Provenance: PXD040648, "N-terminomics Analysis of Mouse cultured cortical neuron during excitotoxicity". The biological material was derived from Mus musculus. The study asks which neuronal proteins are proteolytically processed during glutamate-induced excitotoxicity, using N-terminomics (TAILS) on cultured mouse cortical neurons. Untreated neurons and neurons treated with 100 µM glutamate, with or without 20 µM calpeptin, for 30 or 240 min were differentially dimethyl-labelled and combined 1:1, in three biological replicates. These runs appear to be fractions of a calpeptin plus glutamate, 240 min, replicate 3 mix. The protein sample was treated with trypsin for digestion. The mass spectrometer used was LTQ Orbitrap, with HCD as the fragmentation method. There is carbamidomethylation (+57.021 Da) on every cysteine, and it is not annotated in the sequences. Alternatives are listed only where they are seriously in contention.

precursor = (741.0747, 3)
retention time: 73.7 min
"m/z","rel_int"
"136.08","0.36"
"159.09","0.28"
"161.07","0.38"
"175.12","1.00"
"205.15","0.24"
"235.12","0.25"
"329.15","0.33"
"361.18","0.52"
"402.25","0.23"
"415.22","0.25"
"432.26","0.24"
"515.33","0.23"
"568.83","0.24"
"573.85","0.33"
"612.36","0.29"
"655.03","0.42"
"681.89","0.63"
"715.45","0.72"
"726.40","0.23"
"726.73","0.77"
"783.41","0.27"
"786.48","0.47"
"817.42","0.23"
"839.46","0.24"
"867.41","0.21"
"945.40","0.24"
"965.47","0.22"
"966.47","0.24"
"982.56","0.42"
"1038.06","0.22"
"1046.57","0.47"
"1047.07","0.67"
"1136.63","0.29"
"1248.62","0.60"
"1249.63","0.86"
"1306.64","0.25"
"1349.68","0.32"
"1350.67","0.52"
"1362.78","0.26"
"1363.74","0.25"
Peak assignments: 175.12 [y1 +R], 715.45 [y6], 786.48 [y7 +A], 573.85 [y10²⁺ +GFK[Dimethyl]], 1362.78 [y12 +SE], 681.89 [y12²⁺], 839.46 [y15²⁺ +ISD], 655.03 [y17³⁺ +EK[Dimethyl]], 1046.57 [y18²⁺ +E], 1038.06 [y18-NH3²⁺], 726.40 [b6-H2O], 1047.07 [y18²⁺ M+1]
Interpretation: [Dimethyl]-TEEK[Dimethyl]ISDSEGFK[Dimethyl]ANLSLLR (40%); or anything else (60%)
Observed mass: 2220.202 Da